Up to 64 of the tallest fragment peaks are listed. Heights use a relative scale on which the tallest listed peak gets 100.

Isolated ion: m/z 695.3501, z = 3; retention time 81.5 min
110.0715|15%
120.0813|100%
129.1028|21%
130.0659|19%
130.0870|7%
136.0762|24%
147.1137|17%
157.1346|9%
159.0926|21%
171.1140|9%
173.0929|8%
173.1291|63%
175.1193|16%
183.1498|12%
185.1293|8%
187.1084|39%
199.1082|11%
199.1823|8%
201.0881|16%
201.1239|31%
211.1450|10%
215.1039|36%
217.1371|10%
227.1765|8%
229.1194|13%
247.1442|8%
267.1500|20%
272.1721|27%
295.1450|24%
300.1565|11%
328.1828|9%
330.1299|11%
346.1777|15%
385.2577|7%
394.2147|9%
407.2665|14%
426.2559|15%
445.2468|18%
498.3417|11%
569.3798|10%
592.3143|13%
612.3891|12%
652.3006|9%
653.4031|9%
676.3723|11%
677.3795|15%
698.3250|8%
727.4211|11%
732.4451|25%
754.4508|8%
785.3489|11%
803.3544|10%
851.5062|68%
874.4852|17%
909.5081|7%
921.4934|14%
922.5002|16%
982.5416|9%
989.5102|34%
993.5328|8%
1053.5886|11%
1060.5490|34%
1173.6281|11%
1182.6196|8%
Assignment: TVAEEWSVEAMPTFVFLK
Conf.: confident
Elemental formula: C98H146N20O28S
Intensity explained: 45%
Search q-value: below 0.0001
Neutral mass: 2083.028 Da
Annotation:
- 120.0813: immonium F
- 129.1028: y1-H2O
- 130.0870: y1-NH3
- 147.1137: y1
- 159.0926: immonium W
- 173.1291: a2
- 201.1239: b2
- 300.1565: int. VAE
- 330.1299: int. AEE
- 346.1777: int. PTF
- 394.2147: int. FVF
- 407.2665: y3
- 426.2559: y7(2+)
- 445.2468: int. PTFV
- 592.3143: int. PTFVF
- 653.4031: y5
- 698.3250: b6-H2O
- 754.4508: y6
- 785.3489: b7-H2O
- 803.3544: b7
- 851.5062: y7
- 982.5416: y8
- 1053.5886: y9
- 1182.6196: y10

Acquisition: Protease used: trypsin. Peptide fragmentation: HCD.